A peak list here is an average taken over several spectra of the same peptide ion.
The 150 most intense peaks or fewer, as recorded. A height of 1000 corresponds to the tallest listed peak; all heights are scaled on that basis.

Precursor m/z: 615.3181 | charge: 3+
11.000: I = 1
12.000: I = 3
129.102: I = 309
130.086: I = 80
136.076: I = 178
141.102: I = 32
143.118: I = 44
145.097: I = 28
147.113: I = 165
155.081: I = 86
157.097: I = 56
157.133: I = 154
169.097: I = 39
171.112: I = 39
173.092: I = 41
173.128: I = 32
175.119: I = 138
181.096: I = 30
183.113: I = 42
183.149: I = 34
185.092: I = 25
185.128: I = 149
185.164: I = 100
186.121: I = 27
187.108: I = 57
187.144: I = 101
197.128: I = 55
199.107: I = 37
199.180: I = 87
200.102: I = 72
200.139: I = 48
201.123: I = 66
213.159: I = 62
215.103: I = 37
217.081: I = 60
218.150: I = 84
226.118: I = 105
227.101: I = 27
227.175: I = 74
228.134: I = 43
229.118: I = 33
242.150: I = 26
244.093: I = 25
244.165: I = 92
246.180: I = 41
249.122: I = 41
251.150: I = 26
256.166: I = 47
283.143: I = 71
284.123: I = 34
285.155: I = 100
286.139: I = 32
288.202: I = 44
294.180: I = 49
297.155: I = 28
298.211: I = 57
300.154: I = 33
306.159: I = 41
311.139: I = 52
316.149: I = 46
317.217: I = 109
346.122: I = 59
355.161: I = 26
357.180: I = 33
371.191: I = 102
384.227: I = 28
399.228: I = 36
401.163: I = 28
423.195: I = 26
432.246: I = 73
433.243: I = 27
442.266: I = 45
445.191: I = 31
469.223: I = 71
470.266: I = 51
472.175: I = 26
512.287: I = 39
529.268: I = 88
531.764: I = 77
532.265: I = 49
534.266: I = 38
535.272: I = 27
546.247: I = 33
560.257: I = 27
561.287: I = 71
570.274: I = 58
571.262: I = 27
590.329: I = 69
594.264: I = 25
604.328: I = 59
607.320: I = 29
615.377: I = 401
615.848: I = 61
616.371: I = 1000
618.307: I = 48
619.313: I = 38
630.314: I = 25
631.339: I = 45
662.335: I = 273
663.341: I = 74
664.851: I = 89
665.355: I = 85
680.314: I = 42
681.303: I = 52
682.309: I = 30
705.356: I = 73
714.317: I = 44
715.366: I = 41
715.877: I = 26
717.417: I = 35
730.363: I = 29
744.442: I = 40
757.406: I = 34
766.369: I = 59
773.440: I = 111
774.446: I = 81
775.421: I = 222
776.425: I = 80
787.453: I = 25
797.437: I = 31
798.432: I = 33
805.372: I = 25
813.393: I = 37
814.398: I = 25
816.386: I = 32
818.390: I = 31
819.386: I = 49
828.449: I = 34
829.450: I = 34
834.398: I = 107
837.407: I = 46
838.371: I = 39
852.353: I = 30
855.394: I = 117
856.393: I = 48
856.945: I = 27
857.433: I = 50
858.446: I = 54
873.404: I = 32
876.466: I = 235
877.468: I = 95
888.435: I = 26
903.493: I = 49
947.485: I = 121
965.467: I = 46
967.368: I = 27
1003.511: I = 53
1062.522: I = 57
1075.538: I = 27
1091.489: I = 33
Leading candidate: ALAQQN(deam)GGNITLTEDVAK
Chance of being right: 0.80
Could also be: ALAQQNGGN(deam)ITLTEDVAK 0.15
Positional isomers that this scan does not fully resolve.
Protein's organism: Escherichia coli
Marked peaks (best match):
* 129.102 = y1-H2O
* 662.335 = y6
* 876.466 = y8
* 775.421 = y7
* 147.113 = y1
* 157.133 = a2
* 185.128 = b2
* 855.394 = b9
* 317.217 = y3
* 285.155 = GNI internal
* 877.468 = y8 13C
* 218.150 = y2
* 776.425 = y7 13C
* 130.086 = y1-NH3
* 663.341 = y6 13C
* 432.246 = y4
* 561.287 = y5
* 201.123 = y2-NH3
* 346.122 = TED internal
* 200.139 = y2-H2O
* 856.393 = b9 13C
* 256.166 = b3
* 442.266 = NITL internal
* 838.371 = b9-NH3
* 512.287 = b5
* 757.406 = y7-H2O
* 286.139 = DVA internal
* 445.191 = TEDV internal
* 384.227 = b4
* 433.243 = y4 13C

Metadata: The biological source of the sample is Escherichia coli. Frag. method: HCD.